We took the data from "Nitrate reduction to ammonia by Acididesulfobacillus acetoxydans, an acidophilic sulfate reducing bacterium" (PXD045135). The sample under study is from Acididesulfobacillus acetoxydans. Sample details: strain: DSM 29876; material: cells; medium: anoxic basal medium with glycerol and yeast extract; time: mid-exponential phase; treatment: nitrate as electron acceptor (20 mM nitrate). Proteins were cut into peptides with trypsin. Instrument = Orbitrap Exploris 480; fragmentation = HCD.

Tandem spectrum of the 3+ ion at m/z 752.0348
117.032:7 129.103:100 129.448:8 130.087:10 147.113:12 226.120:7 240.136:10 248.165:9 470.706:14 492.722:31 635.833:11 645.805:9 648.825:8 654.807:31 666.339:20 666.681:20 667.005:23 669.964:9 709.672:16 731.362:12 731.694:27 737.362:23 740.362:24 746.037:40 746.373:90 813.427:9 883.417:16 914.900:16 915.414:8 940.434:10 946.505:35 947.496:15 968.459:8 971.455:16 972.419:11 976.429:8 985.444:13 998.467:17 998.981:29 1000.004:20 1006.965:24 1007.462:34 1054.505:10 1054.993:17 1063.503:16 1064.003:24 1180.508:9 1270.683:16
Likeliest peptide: KLALDVADNKSDPGEATTAATK plus a calcium ion in place of two protons (+37.947 Da), site not determined - 40%
Interpreted peaks: 129.10 is y1-H2O, 746.37 is precursor-NH3^3+, 746.04 is precursor-H2O^3+, 1007.46 is y20^2+ M+1, 492.72 is y10^2+, 1064.00 is y21^2+ M+1, 1006.97 is y20^2+, 998.47 is y20-NH3^2+, 1054.99 is y21-NH3^2+, 914.90 is y18^2+, 971.46 is y19^2+, 1063.50 is y21^2+, 1270.68 is b12, 147.11 is y1, 635.83 is b12^2+, 1054.51 is b21^2+, 130.09 is y1-NH3, 248.17 is y2, 968.46 is b19^2+